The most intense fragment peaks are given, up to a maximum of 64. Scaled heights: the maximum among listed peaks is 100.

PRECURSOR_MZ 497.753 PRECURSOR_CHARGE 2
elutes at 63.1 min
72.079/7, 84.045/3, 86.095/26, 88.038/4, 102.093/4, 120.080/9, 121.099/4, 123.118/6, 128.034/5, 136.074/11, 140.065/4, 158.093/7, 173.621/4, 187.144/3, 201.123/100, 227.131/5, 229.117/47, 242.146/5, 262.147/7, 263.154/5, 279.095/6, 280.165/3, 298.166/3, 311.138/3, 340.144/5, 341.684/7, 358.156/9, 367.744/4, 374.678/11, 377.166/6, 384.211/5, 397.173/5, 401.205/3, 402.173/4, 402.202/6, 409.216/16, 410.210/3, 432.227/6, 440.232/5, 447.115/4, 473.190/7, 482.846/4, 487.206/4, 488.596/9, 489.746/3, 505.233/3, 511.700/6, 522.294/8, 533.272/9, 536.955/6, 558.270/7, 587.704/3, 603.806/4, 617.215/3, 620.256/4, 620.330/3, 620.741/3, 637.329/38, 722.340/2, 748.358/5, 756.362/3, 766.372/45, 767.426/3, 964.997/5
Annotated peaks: y2 = 262.147; y3 = 409.216; y4 = 522.294; y5 = 637.329; y6 = 766.372; y7^2 = 440.232; b2 = 229.117; b3 = 358.156; b4 = 473.190; y1-NH3 = 158.093; y6-H2O = 748.358; y6-H2O^2 = 374.678; b3-H2O = 340.144; a1 = 88.038; a2 = 201.123; Imm-E-H2O = 84.045; Imm-L/I = 86.095; Imm-F = 120.080
Likeliest peptide: DLEDLFSR
Certainty: 90%
Modifications: none
Formula: C43H67N11O16
Calculated mass: 993.4767 Da
Explained intensity: 62%
Backbone bonds with an ion: 6 of 7
Protein: Serine/arginine-rich splicing factor 4 (L484_017255, W9RFT1)
Residues: 26-33
Precursor neutral mass: 993.491 Da

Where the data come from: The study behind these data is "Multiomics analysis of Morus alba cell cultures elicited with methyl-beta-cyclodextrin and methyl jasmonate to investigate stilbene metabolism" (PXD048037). Biological source: Morus alba. Sample details: material: suspension culture cells; extract: total protein, phenol extraction, tryptic digest; treatment: control (unelicited); time: 24 h. Digested with trypsin. Fragmentation: CID; instrument: 6550 iFunnel Q-TOF LC/MS.